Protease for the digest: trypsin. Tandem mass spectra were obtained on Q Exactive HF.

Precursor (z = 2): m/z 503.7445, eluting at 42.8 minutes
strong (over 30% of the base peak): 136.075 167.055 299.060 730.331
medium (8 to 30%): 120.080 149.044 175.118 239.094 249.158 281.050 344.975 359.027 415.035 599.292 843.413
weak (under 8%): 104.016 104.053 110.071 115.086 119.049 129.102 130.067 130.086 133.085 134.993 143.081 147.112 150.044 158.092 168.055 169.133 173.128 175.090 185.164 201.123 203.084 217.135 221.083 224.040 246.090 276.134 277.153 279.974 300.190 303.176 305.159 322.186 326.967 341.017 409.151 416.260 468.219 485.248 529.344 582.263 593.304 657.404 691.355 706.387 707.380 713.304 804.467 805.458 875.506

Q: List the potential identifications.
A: YLMNYFR (high, 99%)

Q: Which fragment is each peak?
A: [(104.053, "imm M"), (120.080, "imm F"), (136.075, "imm Y"), (158.092, "y1-NH3"), (175.118, "y1"), (249.158, "a2"), (277.153, "b2"), (305.159, "y2-NH3"), (322.186, "y2"), (409.151, "int. MNY"), (468.219, "y3-NH3"), (485.248, "y3"), (582.263, "y4-NH3"), (599.292, "y4"), (713.304, "y5-NH3"), (730.331, "y5"), (843.413, "y6")]

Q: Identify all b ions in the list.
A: b2.

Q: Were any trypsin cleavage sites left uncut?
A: There are none.